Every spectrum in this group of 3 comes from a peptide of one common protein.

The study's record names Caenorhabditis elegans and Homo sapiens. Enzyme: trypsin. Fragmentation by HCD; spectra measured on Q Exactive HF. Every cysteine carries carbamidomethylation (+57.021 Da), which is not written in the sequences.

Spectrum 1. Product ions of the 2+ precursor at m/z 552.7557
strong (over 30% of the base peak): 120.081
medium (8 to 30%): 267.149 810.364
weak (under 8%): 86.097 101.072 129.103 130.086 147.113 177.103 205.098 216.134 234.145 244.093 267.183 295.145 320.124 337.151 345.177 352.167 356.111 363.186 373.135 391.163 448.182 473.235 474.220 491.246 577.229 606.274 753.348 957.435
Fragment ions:
147.113  y1 +K
234.145  y2 +S
363.186  y3 +E
491.246  y4 +Q
606.274  y5 +D
753.348  y6 +F
810.364  y7 +G
957.435  y8 +F
295.145  b2 +FF
352.167  b3 +G
129.103  y1-H2O
130.086  y1-NH3
216.134  y2-H2O
345.177  y3-H2O
473.235  y4-H2O
474.220  y4-NH3
267.149  a2
177.103  internal FG-CO
205.098  internal FG
244.093  internal DQ
320.124  internal GFD
373.135  internal DQE
391.163  internal FDQ
448.182  internal GFDQ
101.072  imm(Q)
120.081  imm(F)
Possible sequences: {"FFGFDQESK": 0.99}

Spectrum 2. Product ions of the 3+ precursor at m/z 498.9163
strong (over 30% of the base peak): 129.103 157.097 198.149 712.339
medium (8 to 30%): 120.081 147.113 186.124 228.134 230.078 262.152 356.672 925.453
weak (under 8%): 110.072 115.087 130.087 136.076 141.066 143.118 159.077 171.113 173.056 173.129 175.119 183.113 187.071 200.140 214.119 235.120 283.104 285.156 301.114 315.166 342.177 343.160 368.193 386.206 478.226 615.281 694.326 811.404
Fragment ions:
175.119  y1 +R
262.152  y2 +S
478.226  y4 +SE
615.281  y5 +H
712.339  y6 +P
356.672  y6²⁺
811.404  y7 +V
925.453  y8 +N
157.097  b2 +GV
228.134  b3 +A
343.160  b4 +D
694.326  y6-H2O
129.103  a2
200.140  a3
315.166  a4
143.118  internal VA-CO
159.077  internal AD-CO
171.113  internal VA
173.056  internal DG
186.124  internal NV-CO
187.071  internal AD
214.119  internal NV
230.078  internal DGG
235.120  internal PH
285.156  internal GIN
301.114  internal ADGG
342.177  internal GGIN
110.072  imm(H)
Possible sequences: {"GVADGGINVPHSESR": 0.99}

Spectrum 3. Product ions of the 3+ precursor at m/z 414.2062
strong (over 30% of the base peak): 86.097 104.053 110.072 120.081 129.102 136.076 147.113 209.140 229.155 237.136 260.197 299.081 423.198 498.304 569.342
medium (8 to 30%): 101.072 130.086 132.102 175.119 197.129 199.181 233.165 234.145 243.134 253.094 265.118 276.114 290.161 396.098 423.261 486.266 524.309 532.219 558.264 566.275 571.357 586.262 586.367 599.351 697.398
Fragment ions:
147.113  y1 +K
260.197  y2 +L
423.261  y3 +Y
524.309  y4 +T
237.136  b2 +HV
423.198  b4 +AD
586.262  b5 +Y
129.102  y1-H2O
130.086  y1-NH3
290.161  b3-H2O
209.140  a2
558.264  a5
265.118  internal TY
86.097  imm(L/I)
104.053  imm(M)
110.072  imm(H)
136.076  imm(Y)
Possible sequences: {"HVADYMTYLK": 0.99}

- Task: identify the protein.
  Large ribosomal subunit protein uL18 (rpl-5, P49405, Caenorhabditis elegans).

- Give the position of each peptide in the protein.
  GVADGGINVPHSESR (164-178), FFGFDQESK (179-187), HVADYMTYLK (202-211).

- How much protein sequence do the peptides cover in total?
  34 of the 293 residues, or 12%.